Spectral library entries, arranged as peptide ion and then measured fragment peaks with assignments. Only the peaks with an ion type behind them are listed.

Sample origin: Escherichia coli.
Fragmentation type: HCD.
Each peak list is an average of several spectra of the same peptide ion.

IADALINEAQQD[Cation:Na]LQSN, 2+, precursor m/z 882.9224
1394.662 (int. 12)(y(12)) 1304.610 (int. 38)(b(12)) 1281.568 (int. 40)(y(11)) 1264.544 (int. 24)(y(11)-NH3) 1168.487 (int. 47)(y(10)) 1151.456 (int. 35)(y(10)-NH3) 1054.441 (int. 19)(y(9)) 1037.429 (int. 9)(y(9)-H2O 13C)
1036.434 (int. 9)(y(9)-H2O) 925.399 (int. 21)(y(8)) 908.375 (int. 11)(y(8)-NH3) 854.362 (int. 8)(y(7)) 484.277 (int. 14)(b(5)) 456.285 (int. 25)(a(5)) 413.241 (int. 10)(internal DALI) 371.193 (int. 66)(b(4))
357.177 (int. 7)(internal INE) 343.198 (int. 30)(a(4)) 330.141 (int. 9)(y(3)-H2O) 300.156 (int. 100)(b(3)) 298.213 (int. 7)(internal ALI) 258.108 (int. 46)(internal ADA) 244.093 (int. 10)(internal NE) 228.134 (int. 9)(internal IN)
227.176 (int. 12)(internal LI) 220.094 (int. 13)(y(2)) 216.098 (int. 9)(internal QS) 203.067 (int. 12)(y(2)-NH3) 200.139 (int. 8)(internal IN-CO) 199.181 (int. 13)(internal LI-CO) 185.128 (int. 43)(b(2)) 157.134 (int. 36)(a(2))
133.061 (int. 20)(y(1)) 101.071 (int. 21)(Imm-Q)
Conf.: 0.99

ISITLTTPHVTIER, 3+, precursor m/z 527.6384
1053.568 (int. 46)(y(9)) 952.524 (int. 31)(y(8)) 754.420 (int. 18)(y(6)) 634.355 (int. 27)(y(11)²⁺) 617.362 (int. 36)(y(5)) 583.829 (int. 18)(y(10)²⁺) 518.291 (int. 38)(y(4)) 426.242 (int. 100)(y(7)²⁺)
377.715 (int. 42)(y(6)²⁺) 302.171 (int. 22)(internal SIT) 284.160 (int. 23)(internal SIT-H2O) 175.120 (int. 32)(y(1)) 173.129 (int. 96)(a(2))
Conf.: 0.99

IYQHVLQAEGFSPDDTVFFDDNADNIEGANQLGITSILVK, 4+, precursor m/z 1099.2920
1900.910 (int. 5)(b(17)) 1442.827 (int. 36)(y(14)) 1425.805 (int. 9)(y(14)-NH3) 1373.689 (int. 37)(b(12)) 1355.680 (int. 19)(b(12)-H2O) 1313.782 (int. 36)(y(13)) 1296.754 (int. 7)(y(13)-NH3) 1286.657 (int. 34)(b(11))
1258.657 (int. 8)(a(11)) 1256.761 (int. 7)(y(12)) 1185.724 (int. 25)(y(11)) 1139.588 (int. 24)(b(10)) 1082.567 (int. 35)(b(9)) 1071.682 (int. 13)(y(10)) 1054.658 (int. 6)(y(10)-NH3) 953.523 (int. 26)(b(8))
943.622 (int. 48)(y(9)) 941.954 (int. 5)(b(17)-H2O²⁺) 901.426 (int. 7)(b(16)²⁺) 892.420 (int. 8)(b(16)-H2O²⁺) 882.486 (int. 30)(b(7)) 830.537 (int. 100)(y(8)) 773.516 (int. 14)(y(7)) 754.427 (int. 28)(b(6))
687.348 (int. 5)(b(12)²⁺) 675.301 (int. 7)(internal PDDTVF) 660.431 (int. 43)(y(6)) 641.343 (int. 37)(b(5)) 613.347 (int. 8)(a(5)) 570.298 (int. 7)(b(10)²⁺) 559.383 (int. 19)(y(5)) 542.274 (int. 14)(b(4))
472.351 (int. 9)(y(4)) 429.162 (int. 17)(internal PDDT) 371.169 (int. 5)(internal GANQ) 359.266 (int. 32)(y(3)) 328.115 (int. 27)(internal PDD) 246.182 (int. 19)(y(2)) 230.078 (int. 7)(internal DN) 213.088 (int. 8)(internal PD)
147.113 (int. 29)(y(1)) 136.076 (int. 8)(Imm-Y) 130.087 (int. 13)(y(1)-NH3) 129.103 (int. 9)(y(1)-H2O) 120.081 (int. 40)(Imm-F) 110.072 (int. 5)(Imm-H) 101.072 (int. 7)(Imm-Q)
Conf.: 0.99